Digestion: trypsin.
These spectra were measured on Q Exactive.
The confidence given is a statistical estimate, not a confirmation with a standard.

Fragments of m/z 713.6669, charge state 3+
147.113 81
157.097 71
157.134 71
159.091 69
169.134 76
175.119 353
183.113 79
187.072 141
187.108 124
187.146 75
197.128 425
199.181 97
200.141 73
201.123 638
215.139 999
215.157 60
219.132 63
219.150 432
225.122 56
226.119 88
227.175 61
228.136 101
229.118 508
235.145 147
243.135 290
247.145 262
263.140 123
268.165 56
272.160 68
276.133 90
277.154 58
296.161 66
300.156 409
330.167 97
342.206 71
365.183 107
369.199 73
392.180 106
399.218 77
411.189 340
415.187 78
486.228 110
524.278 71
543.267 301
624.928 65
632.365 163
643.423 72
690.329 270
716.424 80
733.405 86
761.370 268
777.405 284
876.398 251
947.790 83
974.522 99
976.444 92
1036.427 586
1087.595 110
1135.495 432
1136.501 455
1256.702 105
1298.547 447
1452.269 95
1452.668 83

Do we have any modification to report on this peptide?
Yes. Present: carbamidomethylation on C11.

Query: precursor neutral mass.
Neutral mass = 3 × (m/z − 1.00728) = 2137.979 Da.

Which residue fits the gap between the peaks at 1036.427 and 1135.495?
The spacing of 99.068 matches valine (V), whose residue mass is 99.068.

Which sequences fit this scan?
#1 ELADLADLYVC[+57.0215]DAFGSSHR | 99%

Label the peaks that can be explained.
[(175.119, "y1"), (543.267, "y5"), (690.329, "y6"), (761.370, "y7"), (876.398, "y8"), (1036.427, "y9"), (1135.495, "y10"), (1298.547, "y11"), (243.135, "b2"), (225.122, "b2-H2O"), (296.161, "b3-H2O"), (411.189, "b4-H2O"), (524.278, "b5-H2O"), (215.139, "a2"), (276.133, "internal-AFG"), (300.156, "internal-LAD"), (392.180, "internal-DLY"), (1136.501, "y10 M+1")]

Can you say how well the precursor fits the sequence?
The error is +2.3 ppm relative to the theoretical m/z of 713.6652.